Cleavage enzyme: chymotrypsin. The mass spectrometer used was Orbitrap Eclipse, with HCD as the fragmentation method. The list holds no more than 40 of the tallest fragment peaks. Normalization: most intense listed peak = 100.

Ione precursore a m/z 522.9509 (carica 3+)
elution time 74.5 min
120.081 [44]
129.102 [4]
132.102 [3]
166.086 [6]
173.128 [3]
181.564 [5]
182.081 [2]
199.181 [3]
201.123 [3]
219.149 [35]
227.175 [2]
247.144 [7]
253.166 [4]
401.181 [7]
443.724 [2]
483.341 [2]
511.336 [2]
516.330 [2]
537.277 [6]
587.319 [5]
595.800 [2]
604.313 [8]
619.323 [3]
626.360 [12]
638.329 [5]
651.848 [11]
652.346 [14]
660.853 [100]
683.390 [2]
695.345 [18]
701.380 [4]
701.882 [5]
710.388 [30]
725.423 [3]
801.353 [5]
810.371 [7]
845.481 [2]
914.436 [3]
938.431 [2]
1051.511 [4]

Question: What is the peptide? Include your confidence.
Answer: FVIRIQDGTGRSAF
Assignment confidence: very strong, 99%

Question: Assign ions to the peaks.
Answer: y1 = 166.086, y5 = 537.277, y6 = 638.329, y7 = 695.345, y8 = 810.371, y9 = 938.431, y10 = 1051.511, y11 2+ = 604.313, y12 2+ = 660.853, y13 2+ = 710.388, b2 = 247.144, b4 = 516.330, b13 2+ = 701.380, y11-NH3 2+ = 595.800, y12-H2O 2+ = 651.848, y12-NH3 2+ = 652.346, y13-NH3 2+ = 701.882, a2 = 219.149, int. IRIQ = 511.336, F immonium = 120.081

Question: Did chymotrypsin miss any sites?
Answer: The missed-cleavage count is 1, with no cut after F1.

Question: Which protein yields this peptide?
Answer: Adaptin ear-binding coat-associated protein 1 (NECAP1, Q8NC96), residues 92 to 105.

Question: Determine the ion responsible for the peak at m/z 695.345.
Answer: m/z 695.345 = y7; the last 7 residues (GTGRSAF), charge 1+.

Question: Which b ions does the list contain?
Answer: b2, b4 and b13.